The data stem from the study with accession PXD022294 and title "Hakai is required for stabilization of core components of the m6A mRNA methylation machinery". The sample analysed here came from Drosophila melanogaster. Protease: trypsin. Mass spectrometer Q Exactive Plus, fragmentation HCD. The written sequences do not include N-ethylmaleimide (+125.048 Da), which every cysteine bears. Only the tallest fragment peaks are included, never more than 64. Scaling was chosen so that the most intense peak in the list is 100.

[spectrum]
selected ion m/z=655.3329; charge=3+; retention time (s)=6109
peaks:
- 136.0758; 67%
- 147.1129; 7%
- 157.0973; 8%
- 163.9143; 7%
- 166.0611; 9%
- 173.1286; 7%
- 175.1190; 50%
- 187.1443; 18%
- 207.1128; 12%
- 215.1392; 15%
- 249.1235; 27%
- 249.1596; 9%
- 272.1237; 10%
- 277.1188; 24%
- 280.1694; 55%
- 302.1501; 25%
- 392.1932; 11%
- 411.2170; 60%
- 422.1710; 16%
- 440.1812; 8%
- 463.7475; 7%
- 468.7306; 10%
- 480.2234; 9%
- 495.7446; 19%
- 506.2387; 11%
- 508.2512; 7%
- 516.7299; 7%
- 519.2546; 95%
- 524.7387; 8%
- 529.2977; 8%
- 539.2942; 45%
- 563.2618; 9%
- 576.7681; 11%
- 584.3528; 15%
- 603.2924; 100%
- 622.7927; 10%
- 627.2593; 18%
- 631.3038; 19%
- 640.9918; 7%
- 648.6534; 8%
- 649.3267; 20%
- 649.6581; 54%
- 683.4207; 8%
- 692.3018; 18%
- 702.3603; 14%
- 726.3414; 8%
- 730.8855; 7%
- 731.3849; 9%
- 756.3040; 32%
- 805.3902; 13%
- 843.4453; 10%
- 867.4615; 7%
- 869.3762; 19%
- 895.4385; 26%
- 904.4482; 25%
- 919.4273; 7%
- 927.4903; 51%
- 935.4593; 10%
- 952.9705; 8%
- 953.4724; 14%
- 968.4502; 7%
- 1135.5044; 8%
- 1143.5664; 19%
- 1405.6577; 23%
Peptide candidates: {"RAATIAVEDTDFDRVER": 0.99}
Calculated mass: 1962.9759 Da; Cleavages seen: 10 of 16; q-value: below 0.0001; Species: Drosophila melanogaster; Neutral mass: 1962.977 Da; Residues the ladder does not order: A2-I5, F12-D13, R14-E16
Assignments:
175.1190 → y1
187.1443 → internal TI-CO
215.1392 → internal TI
280.1694 → y4 2+
411.2170 → y6 2+
468.7306 → y7 2+
519.2546 → y8 2+
576.7681 → y9 2+
584.3528 → b6
649.3267 → p-H2O 3+
649.6581 → p-NH3 3+
683.4207 → b7
726.3414 → y12 2+
895.4385 → b16 2+
904.4482 → y16 2+
919.4273 → y7-NH3
927.4903 → b9
1135.5044 → y9-NH3
1143.5664 → b11
1405.6577 → b13
Looks chimeric with: EFYLEM(ox)TM(ox)GR/2 at m/z 654.78, with b2 277.1188, b3 440.1812, y4 480.2234, y5 627.2593, y6 756.3040